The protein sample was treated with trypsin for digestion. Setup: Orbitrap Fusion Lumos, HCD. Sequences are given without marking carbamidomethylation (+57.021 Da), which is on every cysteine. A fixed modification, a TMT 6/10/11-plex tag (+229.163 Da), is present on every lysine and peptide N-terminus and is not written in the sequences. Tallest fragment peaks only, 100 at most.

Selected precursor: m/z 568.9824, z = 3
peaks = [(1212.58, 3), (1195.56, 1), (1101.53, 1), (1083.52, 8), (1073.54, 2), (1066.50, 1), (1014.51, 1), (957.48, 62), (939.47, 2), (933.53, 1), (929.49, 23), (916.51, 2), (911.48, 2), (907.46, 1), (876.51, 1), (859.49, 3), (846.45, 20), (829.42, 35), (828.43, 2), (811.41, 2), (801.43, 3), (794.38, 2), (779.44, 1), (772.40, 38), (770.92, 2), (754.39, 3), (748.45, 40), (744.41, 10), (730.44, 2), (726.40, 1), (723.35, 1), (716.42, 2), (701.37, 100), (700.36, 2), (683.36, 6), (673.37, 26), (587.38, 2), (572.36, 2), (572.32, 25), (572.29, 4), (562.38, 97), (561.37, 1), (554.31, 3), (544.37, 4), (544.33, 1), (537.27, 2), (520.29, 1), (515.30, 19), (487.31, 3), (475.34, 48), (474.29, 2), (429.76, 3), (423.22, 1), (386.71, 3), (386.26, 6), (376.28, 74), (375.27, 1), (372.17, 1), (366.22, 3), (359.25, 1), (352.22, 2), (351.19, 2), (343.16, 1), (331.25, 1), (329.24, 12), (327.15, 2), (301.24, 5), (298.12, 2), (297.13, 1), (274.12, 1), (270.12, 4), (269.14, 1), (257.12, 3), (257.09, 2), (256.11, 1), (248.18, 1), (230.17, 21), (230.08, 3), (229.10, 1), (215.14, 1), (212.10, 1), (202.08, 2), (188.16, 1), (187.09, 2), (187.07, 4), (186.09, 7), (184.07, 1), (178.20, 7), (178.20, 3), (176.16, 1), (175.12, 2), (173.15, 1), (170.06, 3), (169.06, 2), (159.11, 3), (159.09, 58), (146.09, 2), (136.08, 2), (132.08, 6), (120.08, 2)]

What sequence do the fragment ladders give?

A neutral mass of 1703.925 Da follows from the precursor at m/z 568.9824 with charge 3+.

y ladder from the C-terminus, baseline water + proton = 19.018:
y1 376.28: +357.26 = K(+229.16)
y2 475.34: +99.06 = V
y3 562.38: +87.04 = S
y4 748.45: +186.07 = W
y5 876.51: +128.06 = Q
y6 933.53: +57.02 = G
The whole peptide (MH+) lies 771.40 above the last y ion, matching an unresolved gap

The b series goes from the N-terminus, and its starting value is a proton (1.007):
b1 329.24: +328.23 = V with the terminal +229.16
b2 386.26: +57.02 = G
b3 515.30: +129.04 = E
b4 572.32: +57.02 = G
b5 701.37: +129.05 = E
b6 772.40: +71.03 = A
b7 829.42: +57.02 = G
b8 957.48: +128.06 = Q

The peptide matched here is VGEGEAGQWSVK; its mass is calculated as 1703.925 Da.

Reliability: 99%
Fragment ions: immonium W (159.09) | internal-GE-H2O (169.06) | internal-GQ (186.09) | internal-GE (187.07) | cleaved tag (230.17) | internal-WS-H2O (256.11) | internal-AGQ (257.12) | internal-WS (274.12) | a1 (301.24) | b1 (329.24) | y1-NH3 (359.25) | y4-NH3²⁺ (366.22) | internal-GQW (372.17) | y1 (376.28) | b2 (386.26) | y5-H2O²⁺ (429.76) | y2 (475.34) | a3 (487.31) | b3 (515.30) | a4 (544.33) | y3-H2O (544.37) | b4-H2O (554.31) | y3 (562.38) | b4 (572.32) | a5 (673.37) | b5-H2O (683.36) | b5 (701.37) | y4-H2O (730.44) | a6 (744.41) | y4 (748.45) | b6-H2O (754.39) | b6 (772.40) | a7 (801.43) | b7-H2O (811.41) | b7 (829.42) | y5-NH3 (859.49) | y5 (876.51) | y6-NH3 (916.51) | a8 (929.49) | y6 (933.53) | b8-H2O (939.47) | b8 (957.48) | b10-H2O (1212.58)